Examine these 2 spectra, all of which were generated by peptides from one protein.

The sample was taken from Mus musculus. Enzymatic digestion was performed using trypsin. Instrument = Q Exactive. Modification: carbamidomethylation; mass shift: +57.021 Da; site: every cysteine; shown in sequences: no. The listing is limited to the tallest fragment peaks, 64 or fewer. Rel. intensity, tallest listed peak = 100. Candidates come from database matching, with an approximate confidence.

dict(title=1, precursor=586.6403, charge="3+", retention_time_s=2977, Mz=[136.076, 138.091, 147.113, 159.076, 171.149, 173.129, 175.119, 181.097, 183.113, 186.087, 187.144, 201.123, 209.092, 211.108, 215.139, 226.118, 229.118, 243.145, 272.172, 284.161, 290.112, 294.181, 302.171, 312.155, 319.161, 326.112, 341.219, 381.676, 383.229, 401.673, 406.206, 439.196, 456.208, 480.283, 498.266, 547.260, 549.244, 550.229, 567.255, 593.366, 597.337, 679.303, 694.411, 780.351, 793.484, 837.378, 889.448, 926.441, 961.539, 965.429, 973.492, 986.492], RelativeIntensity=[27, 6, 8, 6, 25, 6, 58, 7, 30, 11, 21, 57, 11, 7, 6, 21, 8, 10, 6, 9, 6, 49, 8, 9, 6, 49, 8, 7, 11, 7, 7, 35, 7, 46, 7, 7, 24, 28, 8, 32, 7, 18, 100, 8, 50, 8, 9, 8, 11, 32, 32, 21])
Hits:
1. NKYGSETGQVTISVFK, probability 99%
Marked peaks: 136.076 = Imm-Y, 147.113 = y1, 159.076 = int(TG), 173.129 = int(VT-CO), 183.113 = int(VT-H2O), 186.087 = int(GQ), 187.144 = int(TI-CO), 201.123 = int(VT), 215.139 = int(TI), 226.118 = b2-NH3, 243.145 = b2, 284.161 = int(TIS-H2O), 294.181 = y2, 302.171 = int(TIS), 381.676 = b7-H2O(2+), 406.206 = b3, 480.283 = y4, 593.366 = y5, 679.303 = b6, 694.411 = y6, 780.351 = b7, 793.484 = y7, 837.378 = b8, 961.539 = y9-NH3, 965.429 = b9

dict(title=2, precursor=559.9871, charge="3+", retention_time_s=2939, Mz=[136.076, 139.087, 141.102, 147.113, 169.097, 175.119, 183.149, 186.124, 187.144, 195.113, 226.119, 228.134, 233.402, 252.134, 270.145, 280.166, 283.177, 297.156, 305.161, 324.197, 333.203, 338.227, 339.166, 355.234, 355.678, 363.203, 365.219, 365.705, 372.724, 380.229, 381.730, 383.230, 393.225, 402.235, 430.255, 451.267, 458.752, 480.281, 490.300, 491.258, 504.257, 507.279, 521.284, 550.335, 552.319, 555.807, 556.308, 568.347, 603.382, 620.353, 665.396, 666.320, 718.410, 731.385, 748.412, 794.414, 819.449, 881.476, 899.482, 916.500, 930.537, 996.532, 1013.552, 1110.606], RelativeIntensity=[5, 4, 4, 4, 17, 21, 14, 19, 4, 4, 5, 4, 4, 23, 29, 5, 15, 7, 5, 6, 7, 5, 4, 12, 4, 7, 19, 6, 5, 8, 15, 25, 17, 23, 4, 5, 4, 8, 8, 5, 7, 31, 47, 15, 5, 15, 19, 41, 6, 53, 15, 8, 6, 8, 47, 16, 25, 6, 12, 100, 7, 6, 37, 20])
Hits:
1. GKPATLPPPAQVQAFR, probability 99%
Marked peaks: 169.097 = b2-NH3, 175.119 = y1, 186.124 = b2, 195.113 = int(PP), 228.134 = b5(2+), 252.134 = int(PAT-H2O), 270.145 = int(PAT), 283.177 = b3, 297.156 = int(PAQ), 305.161 = y2-NH3, 324.197 = b7-H2O(2+), 333.203 = b7(2+), 363.203 = int(PPPA), 372.724 = b8-H2O(2+), 381.730 = b8(2+), 383.230 = int(PATL), 393.225 = y3, 430.255 = b9(2+), 458.752 = y8(2+), 480.281 = int(PATLP), 491.258 = int(PPPAQ), 504.257 = y4-NH3, 507.279 = y9(2+), 521.284 = y4, 550.335 = b6-H2O, 555.807 = y10(2+), 556.308 = y10(2+)+i, 568.347 = b6, 620.353 = y5, 665.396 = b7, 731.385 = y6-NH3, 748.412 = y6, 819.449 = y7, 899.482 = y8-NH3, 916.500 = y8, 930.537 = b10, 996.532 = y9-NH3, 1013.552 = y9, 1110.606 = y10

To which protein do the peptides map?
Myomesin-3 (Myom3, A2ABU4).

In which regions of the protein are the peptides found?
GKPATLPPPAQVQAFR (598-613), NKYGSETGQVTISVFK (1413-1428).

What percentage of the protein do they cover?
2%, that is 32 of 1439 residues.